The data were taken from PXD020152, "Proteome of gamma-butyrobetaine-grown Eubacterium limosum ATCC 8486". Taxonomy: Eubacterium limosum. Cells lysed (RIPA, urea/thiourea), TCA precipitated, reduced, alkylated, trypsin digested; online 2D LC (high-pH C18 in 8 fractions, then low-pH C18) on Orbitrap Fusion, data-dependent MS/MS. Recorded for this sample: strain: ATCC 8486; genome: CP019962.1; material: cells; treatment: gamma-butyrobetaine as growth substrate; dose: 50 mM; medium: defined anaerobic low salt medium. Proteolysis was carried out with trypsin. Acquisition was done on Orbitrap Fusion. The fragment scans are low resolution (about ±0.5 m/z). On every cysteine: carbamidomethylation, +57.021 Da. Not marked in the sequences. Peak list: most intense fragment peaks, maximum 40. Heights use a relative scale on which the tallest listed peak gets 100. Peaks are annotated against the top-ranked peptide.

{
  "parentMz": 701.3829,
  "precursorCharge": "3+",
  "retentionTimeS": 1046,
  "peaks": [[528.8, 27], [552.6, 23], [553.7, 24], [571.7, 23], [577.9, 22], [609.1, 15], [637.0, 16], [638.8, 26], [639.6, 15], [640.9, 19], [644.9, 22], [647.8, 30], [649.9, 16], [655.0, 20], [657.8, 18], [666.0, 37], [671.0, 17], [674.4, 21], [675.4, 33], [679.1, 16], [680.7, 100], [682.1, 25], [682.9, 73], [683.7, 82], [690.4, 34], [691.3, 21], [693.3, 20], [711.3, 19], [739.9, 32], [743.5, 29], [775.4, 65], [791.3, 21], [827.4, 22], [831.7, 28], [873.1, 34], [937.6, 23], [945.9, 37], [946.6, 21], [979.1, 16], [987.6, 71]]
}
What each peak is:
528.8  y10^2
637.0  y12^2
690.4  y6
693.3  y13^2
827.4  y7
873.1  y16^2
987.6  y18^2
Peptide call: KTQLFVITDSAAHGELMLK
Posterior probability: 0.90
Chemical formula: C94H156N24O28S; Calculated mass: 2101.1242 Da; Share of listed intensity explained: 18%; Bond coverage: 7 of 18; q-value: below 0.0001; Measured neutral mass: 2101.127 Da; Residues whose order the peaks leave open: T2-Q3, L4-V6, T8-D9, S10-A12, G14-K19